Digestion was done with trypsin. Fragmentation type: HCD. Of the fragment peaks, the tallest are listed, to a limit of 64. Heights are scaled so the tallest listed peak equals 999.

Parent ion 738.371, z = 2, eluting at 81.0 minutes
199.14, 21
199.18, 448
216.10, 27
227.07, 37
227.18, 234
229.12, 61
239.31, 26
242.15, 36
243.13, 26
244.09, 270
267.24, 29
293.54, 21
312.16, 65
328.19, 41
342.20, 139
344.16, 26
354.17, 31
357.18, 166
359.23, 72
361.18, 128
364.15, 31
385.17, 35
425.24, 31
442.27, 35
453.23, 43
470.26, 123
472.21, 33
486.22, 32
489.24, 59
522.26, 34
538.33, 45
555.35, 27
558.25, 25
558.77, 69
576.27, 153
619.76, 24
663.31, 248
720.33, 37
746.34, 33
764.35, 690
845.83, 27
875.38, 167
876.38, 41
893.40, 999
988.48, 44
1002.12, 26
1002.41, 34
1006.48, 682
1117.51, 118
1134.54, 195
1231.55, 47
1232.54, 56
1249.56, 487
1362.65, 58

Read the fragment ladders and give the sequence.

The precursor, m/z 738.371 with charge state 2+, has neutral mass 1474.727 Da.

The y-ion series, read from the C-terminus, with a start of 19.018 (water plus a proton):
y 361.18: +342.16 = possibly R + W
y 489.24: +128.06 = Q
y 576.27: +87.03 = S
y 663.31: +87.04 = S
y 764.35: +101.04 = T
y 893.40: +129.05 = E
y 1006.48: +113.08 = L/I
y 1134.54: +128.06 = Q
y 1249.56: +115.02 = D
y 1362.65: +113.09 = L/I
Mass difference, last y ion to MH+: 113.08 = L/I

b ladder from the N-terminus, baseline proton = 1.007:
b2 227.18: +226.17 = perhaps L/I + L/I
b3 342.20: +115.02 = D
b4 470.26: +128.06 = Q

So far the sequence reads LLDQLETSSQ[gap 342.16], with masses in place of the unread parts. Leu and Ile weigh the same, so both are written L.

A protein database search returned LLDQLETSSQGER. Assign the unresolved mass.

342.16 = GER (calculated 342.165)
The peptide's calculated mass is 1474.726 Da.

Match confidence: 0.99
Labelled peaks:
- 199.18: a2
- 216.10: int(SQ)
- 227.18: b2
- 229.12: int(LD)
- 242.15: int(QL)
- 243.13: int(LE)
- 244.09: int(DQ)
- 342.20: b3
- 344.16: y3-NH3
- 357.18: int(LDQ)
- 361.18: y3
- 442.27: a4
- 453.23: b4-NH3
- 470.26: b4
- 472.21: y4-NH3
- 486.22: int(DQLE)
- 489.24: y4
- 558.77: y10-H2O++
- 576.27: y5
- 663.31: y6
- 746.34: y7-H2O
- 764.35: y7
- 875.38: y8-H2O
- 876.38: y8-NH3
- 893.40: y8
- 988.48: y9-H2O
- 1006.48: y9
- 1117.51: y10-NH3
- 1134.54: y10
- 1231.55: y11-H2O
- 1232.54: y11-NH3
- 1249.56: y11
- 1362.65: y12